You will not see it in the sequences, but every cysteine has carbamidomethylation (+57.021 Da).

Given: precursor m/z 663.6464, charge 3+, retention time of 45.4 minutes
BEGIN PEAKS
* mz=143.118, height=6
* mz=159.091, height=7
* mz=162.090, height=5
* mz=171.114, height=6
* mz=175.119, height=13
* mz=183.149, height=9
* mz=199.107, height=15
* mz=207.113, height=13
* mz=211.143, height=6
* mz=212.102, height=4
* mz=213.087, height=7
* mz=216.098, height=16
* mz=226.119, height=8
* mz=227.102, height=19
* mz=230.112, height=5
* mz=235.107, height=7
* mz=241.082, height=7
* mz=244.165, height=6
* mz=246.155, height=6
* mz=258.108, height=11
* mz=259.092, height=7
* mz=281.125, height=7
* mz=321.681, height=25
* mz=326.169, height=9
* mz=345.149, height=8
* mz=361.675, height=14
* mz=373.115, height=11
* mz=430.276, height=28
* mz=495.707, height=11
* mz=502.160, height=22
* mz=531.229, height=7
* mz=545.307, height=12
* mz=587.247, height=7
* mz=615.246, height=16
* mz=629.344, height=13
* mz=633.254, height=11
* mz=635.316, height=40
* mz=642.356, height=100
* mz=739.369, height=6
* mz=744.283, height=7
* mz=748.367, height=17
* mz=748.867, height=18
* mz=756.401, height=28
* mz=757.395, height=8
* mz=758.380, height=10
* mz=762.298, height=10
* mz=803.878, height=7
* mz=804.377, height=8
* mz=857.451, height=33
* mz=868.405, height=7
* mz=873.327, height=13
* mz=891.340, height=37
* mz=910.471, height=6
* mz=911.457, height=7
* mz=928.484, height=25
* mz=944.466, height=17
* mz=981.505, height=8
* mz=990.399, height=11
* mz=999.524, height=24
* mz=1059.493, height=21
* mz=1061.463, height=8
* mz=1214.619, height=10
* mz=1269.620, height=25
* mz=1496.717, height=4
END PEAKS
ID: EGGM(+15.99)EIEEVAATNPDALAR, confident
Molecular formula: C81H133N23O33S
Calculated mass: 1987.9157 Da
Share of listed intensity explained: 57%
Bonds covered: 12 of 18
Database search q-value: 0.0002
From protein: Succinate--CoA ligase [ADP-forming] subunit beta (sucC, Q0RRK0)
Location: 137-155
Protein's organism: Frankia alni
Precursor neutral mass: 1987.917 Da
Explained peaks: y(1) +R 175.119, y(2) +A 246.155, y(4) +AL 430.276, y(5) +D 545.307, y(6) +P 642.356, y(6)^2 321.681, y(7) +N 756.401, y(8) +T 857.451, y(9) +A 928.484, y(10) +A 999.524, b(6) 633.254, b(7) +E 762.298, b(8) +E 891.340, b(9) +V 990.399, y(7)-NH3 739.369, y(9)-H2O 910.471, y(9)-NH3 911.457, y(10)-H2O 981.505, b(4)-H2O 373.115, b(5)-H2O 502.160, b(6)-H2O 615.246, b(7)-H2O 744.283, b(8)-H2O 873.327, a(3) 216.098, int(VA-CO) 143.118, int(VA) 171.114, int(NP) 212.102, int(PD) 213.087, int(EE-H2O) 241.082, int(EE) 259.092

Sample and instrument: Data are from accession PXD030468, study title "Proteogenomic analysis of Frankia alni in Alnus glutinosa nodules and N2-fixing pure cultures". Sample species: Frankia alni. Proteogenomic comparison of the nitrogen-fixing actinobacterium Frankia alni in symbiosis (Alnus glutinosa root nodules, 21 days after inoculation) with nitrogen-replete pure cultures grown on propionate and ammonium. Proteins were quantified by spectral counting to find those more or less abundant in nodules. Sample details: strain: ACN14a. Enzymatic digestion was performed using trypsin. MS used: Q Exactive HF.